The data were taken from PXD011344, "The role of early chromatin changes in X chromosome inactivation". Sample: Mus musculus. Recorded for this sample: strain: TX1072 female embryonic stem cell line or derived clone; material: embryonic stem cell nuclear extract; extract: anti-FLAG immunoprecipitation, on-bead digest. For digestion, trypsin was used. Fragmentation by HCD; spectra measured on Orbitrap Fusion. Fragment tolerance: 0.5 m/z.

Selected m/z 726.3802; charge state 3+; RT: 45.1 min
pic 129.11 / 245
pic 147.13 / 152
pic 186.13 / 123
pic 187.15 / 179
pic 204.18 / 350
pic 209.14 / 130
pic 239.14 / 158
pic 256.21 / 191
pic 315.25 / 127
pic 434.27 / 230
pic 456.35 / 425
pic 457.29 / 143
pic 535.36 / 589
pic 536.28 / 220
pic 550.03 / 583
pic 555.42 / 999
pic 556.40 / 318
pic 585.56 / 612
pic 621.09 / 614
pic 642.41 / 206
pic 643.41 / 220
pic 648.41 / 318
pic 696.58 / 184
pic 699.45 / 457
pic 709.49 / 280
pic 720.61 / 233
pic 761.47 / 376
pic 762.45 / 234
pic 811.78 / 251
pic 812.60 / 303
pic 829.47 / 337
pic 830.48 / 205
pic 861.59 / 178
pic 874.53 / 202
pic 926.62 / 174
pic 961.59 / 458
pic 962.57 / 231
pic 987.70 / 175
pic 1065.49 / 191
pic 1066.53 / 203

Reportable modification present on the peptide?
Yes. Mods: trioxidation on C9.

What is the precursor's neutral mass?
With 1.00728 as the proton mass, (m/z − 1.00728) × 3 = 2176.119 Da.

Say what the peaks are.
* 147.13 = y1 +K
* 204.18 = y2 +G
* 434.27 = y4 +TE
* 535.36 = y5 +T
* 648.41 = y6 +I
* 761.47 = y7 +L
* 874.53 = y8 +L
* 961.59 = y9 +S
* 550.03 = y10^2 +H
* 585.56 = y11^2 +A
* 621.09 = y12^2 +A
* 696.58 = y13^2 +C[+47.9847]
* 811.78 = y16^2 +SGS
* 861.59 = y17^2 +V
* 256.21 = b2 +VR
* 456.35 = b4 +TV
* 555.42 = b5 +V
* 642.41 = b6 +S
* 699.45 = b7 +G
* 987.70 = b19^2
* 186.13 = y2-18
* 187.15 = y2-17
* 315.25 = y3-18
* 239.14 = b2-17
* 643.41 = b13-18^2
* 720.61 = precursor-18^3
* 457.29 = b4 13C
* 536.28 = y5 13C
* 556.40 = b5 13C
* 762.45 = y7 13C
* 962.57 = y9 13C

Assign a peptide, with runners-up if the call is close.
- VRTVVSGSC[+47.9847]AAHSLLITTEGK [85%]

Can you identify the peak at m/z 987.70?
The ion b19^2 gives the peak at m/z 987.70; it corresponds to the first 19 residues (VRTVVSGSCAAHSLLITTE), charge 2+.

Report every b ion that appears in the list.
b2, b4, b5, b6, b7 and b19.